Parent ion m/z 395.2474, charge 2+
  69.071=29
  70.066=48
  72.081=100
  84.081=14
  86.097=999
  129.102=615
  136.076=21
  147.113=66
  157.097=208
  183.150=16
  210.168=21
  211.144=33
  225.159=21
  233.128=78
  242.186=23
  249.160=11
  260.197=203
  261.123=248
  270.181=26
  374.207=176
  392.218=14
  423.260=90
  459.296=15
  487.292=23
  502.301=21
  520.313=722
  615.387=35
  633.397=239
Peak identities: 147.11 [y1], 260.20 [y2], 423.26 [y3], 520.31 [y4], 633.40 [y5], 157.10 [b2], 270.18 [b3], 502.30 [y4-H2O], 129.10 [a2], 242.19 [a3], 183.15 [int. IP-CO], 211.14 [int. IP], 233.13 [int. PY-CO], 261.12 [int. PY], 374.21 [int. IPY], 487.29 [int. IPYL], 70.07 [imm. P], 72.08 [imm. V], 84.08 [imm. K-NH3], 86.10 [imm. L/I], 136.08 [imm. Y]
What it could be:
#1 GVIPYLK (high, 99%)
PTMs: none; Chemical formula: C39H64N8O9; Error: +0.8 ppm; Matched intensity: 96%; Bonds covered: 5 of 6; Neutral mass: 788.480 Da; Order not shown by the fragments: G1-V2

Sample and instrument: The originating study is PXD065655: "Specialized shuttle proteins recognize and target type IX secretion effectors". The biological material was derived from Flavobacterium johnsoniae. Experimental condition: strain: CJ1827 (streptomycin-resistant derivative of ATCC 17061); material: cell lysate; medium: Casitone Yeast Extract (CYE); extract: anti-GFP co-immunoprecipitation after DSSO cross-linking. Enzymatic digestion was performed using trypsin. Spectra from Q Exactive Plus. Peaks come from MaxQuant's processed lists, in which most multiply charged fragments are given as 1+.